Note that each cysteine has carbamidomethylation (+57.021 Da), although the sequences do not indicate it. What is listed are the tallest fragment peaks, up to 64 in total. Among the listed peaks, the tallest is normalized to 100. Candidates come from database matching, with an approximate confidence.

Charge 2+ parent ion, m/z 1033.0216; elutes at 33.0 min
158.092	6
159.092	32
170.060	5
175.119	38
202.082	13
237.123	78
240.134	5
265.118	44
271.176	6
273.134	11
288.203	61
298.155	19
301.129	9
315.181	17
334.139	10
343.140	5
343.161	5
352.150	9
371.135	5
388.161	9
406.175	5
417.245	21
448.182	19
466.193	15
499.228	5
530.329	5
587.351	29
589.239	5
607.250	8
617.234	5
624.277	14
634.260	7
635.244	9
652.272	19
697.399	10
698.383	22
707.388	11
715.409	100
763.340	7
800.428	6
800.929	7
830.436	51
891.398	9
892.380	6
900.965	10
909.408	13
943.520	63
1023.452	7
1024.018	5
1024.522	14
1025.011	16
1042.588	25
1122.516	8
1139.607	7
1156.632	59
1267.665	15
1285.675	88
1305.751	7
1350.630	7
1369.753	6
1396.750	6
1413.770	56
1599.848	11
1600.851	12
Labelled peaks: 175.119 = y1 +R | 288.203 = y2 +I | 417.245 = y3 +E | 530.329 = y4 +I | 587.351 = y5 +G | 715.409 = y6 +Q | 830.436 = y7 +D | 943.520 = y8 +I | 1042.588 = y9 +V | 1156.632 = y10 +N | 1285.675 = y11 +E | 1413.770 = y12 +K | 707.388 = y12^2 | 1599.848 = y13 +W | 800.428 = y13^2 | 900.965 = y15^2 +SN | 265.118 = b2 +TY | 352.150 = b3 +S | 466.193 = b4 +N | 652.272 = b5 +W | 909.408 = b7 +KE | 1023.452 = b8 +N | 1122.516 = b9 +V | 1350.630 = b11 +ID | 158.092 = y1-NH3 | 271.176 = y2-NH3 | 697.399 = y6-H2O | 698.383 = y6-NH3 | 1139.607 = y10-NH3 | 1267.665 = y11-H2O | 1396.750 = y12-NH3 | 334.139 = b3-H2O | 448.182 = b4-H2O | 634.260 = b5-H2O | 635.244 = b5-NH3 | 763.340 = b6-NH3 | 891.398 = b7-H2O | 892.380 = b7-NH3 | 237.123 = a2 | 624.277 = a5 | 1024.018 = precursor-H2O^2 | 202.082 = int. SN | 273.134 = int. NW-CO | 301.129 = int. NW | 315.181 = int. WK | 343.161 = int. ENV | 388.161 = int. SNW | 159.092 = W immonium | 800.929 = y13^2 M+1 | 1600.851 = y13 M+1
Proposed peptide: TYSNWKENVIDQGIEIR
Chance of being right: 0.99
Formula: C91H141N25O30
Theoretical neutral mass: 2064.0276 Da
Precursor error: +0.5 ppm
Matched intensity: 91%
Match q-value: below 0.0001
Protein match: Methyl-accepting chemotaxis protein (VSAL_II0170, B6EQF2)
Protein positions: 120-136
Protein's organism: Aliivibrio salmonicida
Precursor neutral mass: 2064.029 Da

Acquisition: Taxon: Aliivibrio salmonicida LFI1238. Sample conditions: strain: LFI1238; medium: minimal medium with 1% beta-chitin as sole carbon source; time: mid-exponential phase. Enzymatic digestion was performed using trypsin. Instrument: Q Exactive (fragmentation by HCD).